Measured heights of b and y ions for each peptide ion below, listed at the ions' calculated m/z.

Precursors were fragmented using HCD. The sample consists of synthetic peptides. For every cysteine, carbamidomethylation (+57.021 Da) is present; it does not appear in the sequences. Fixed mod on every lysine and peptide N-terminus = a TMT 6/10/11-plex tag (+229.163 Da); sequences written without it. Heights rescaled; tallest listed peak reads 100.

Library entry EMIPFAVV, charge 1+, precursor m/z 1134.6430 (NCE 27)
359.213	5	b1
490.253	24	b2
532.313	9	y5
603.337	100	b3
645.397	2	y6
700.390	2	b4
847.459	10	b5
918.496	21	b6
1017.564	20	b7

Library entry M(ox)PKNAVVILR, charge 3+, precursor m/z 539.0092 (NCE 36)
175.119	55	y1
288.203	3	y2
377.206	12	b1
401.287	4	y3
473.283	2	b4++
500.355	8	y4
508.802	6	b5++
558.336	19	b6++
571.385	2	y8++
599.424	9	y5
607.870	31	b7++
619.911	100	y9++
664.412	15	b8++
670.461	6	y6
720.954	3	b9++
784.504	7	y7
1238.815	7	y9

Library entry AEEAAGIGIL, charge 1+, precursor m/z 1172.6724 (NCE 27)
301.207	6	b1
430.250	12	b2
559.292	25	b3
630.330	35	b4
701.367	50	b5
758.388	48	b6
871.472	100	b7
872.472	1	y9
928.494	49	b8
1041.578	70	b9

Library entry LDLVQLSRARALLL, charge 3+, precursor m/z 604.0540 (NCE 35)
245.186	33	y2
458.281	100	b2
571.365	100	b3
670.434	67	b4
676.940	100	y12++